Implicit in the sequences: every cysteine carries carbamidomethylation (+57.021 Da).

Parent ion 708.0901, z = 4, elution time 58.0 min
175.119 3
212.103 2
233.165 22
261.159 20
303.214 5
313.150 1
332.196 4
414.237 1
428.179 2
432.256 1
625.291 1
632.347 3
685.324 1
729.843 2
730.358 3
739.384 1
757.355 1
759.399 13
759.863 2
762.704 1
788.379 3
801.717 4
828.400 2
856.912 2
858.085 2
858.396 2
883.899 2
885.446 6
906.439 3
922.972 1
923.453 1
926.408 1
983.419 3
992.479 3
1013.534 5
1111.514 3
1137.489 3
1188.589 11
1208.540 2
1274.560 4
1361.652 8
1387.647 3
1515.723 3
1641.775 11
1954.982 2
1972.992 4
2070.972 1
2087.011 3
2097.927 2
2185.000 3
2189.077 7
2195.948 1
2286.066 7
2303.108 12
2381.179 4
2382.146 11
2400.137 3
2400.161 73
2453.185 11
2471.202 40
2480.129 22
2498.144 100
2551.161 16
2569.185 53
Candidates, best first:
#1 IFAPNTDQMHVVDHLKGS(+79.97)PTEEKR (confidence 0.99)
Modified residues: phosphorylation on S18; Chemical formula: C119H190N35O41PS; Error: -0.1 ppm; Matched intensity: 79%; From protein: Glutamine amidotransferase-like class 1 domain-containing protein 3A, mitochondrial (zgc:162944, A0A6P6KPA3); Position in protein: 39-62; Measured neutral mass: 2828.331 Da; Residues whose order the peaks leave open: I1-F2, P4-M9, H10-V11, V12-D13, H14-L15, G17-S18, P19-E21
Fragment annotation: y1 (175.119); y2 (303.214); y3 (432.256); y6 (759.399); y8 (983.419); y9 (1111.514); y11 (1361.652); y13^2 (788.379); y15^2 (906.439); y21 (2498.144); y21^4 (625.291); y22 (2569.185); b2 (261.159); b3 (332.196); y8-H3PO4 (885.446); y9-H3PO4 (1013.534); y11-H3PO4^2 (632.347); y12-H2O^2 (729.843); y13-H3PO4^2 (739.384); y16-H3PO4^2 (922.972); y19-H3PO4 (2189.077); y20-H3PO4 (2303.108); y21-H3PO4 (2400.161); y21-H2O (2480.129); y22-H3PO4 (2471.202); y22-H2O (2551.161); a2 (233.165); PN internal (212.103); PNT internal (313.150); PNTD internal (428.179)

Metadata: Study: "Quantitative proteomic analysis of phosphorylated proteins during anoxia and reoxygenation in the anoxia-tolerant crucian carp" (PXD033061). Sample species: Carassius carassius. Sample conditions: material: brain; extract: phosphopeptides (TiO2 enrichment). Proteolysis: trypsin. Instrument of acquisition: Q Exactive.